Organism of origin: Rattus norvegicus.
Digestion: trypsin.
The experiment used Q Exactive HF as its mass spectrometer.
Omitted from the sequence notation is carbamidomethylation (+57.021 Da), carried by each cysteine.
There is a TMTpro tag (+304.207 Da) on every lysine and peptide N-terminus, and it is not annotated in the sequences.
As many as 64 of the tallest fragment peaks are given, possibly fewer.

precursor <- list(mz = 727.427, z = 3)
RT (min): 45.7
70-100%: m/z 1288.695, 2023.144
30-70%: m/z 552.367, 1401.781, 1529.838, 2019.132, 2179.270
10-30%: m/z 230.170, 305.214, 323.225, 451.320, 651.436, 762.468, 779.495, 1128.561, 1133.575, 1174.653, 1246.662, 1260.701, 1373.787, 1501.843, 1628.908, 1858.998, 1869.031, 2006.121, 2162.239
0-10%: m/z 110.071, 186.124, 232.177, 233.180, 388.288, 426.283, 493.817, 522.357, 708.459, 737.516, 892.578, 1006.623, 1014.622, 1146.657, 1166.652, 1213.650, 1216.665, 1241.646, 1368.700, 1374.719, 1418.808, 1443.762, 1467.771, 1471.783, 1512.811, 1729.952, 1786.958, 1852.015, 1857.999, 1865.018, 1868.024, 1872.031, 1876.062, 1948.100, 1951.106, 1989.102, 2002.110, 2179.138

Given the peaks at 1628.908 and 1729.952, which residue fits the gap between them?
The difference is 101.044, which corresponds to threonine (T), residue mass 101.048.

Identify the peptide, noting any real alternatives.
KNYCNIQVTK
Assignment confidence: 0.99

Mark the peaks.
1288.695 b5; 1529.838 b7; 552.367 y2; 1401.781 b6; 651.436 y3; 779.495 y4; 451.320 y1; 1373.787 a6; 1628.908 b8; 1174.653 b4; 1260.701 a5; 762.468 y4-NH3; 1501.843 a7; 305.214 tag ion; 1014.622 b3; 892.578 y5; 1146.657 a4; 1166.652 y7; 1729.952 b9; 1006.623 y6; 1443.762 y9; 1512.811 b7-NH3; 737.516 b1; 426.283 b2 2+

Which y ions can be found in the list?
y1, y2, y3, y4, y5, y6, y7 and y9.

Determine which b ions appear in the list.
b1, b2, b3, b4, b5, b6, b7, b8 and b9.

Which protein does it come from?
Coatomer subunit delta (Arcn1, Q66H80), residues 476 to 485.

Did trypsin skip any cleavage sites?
1 missed, following K1.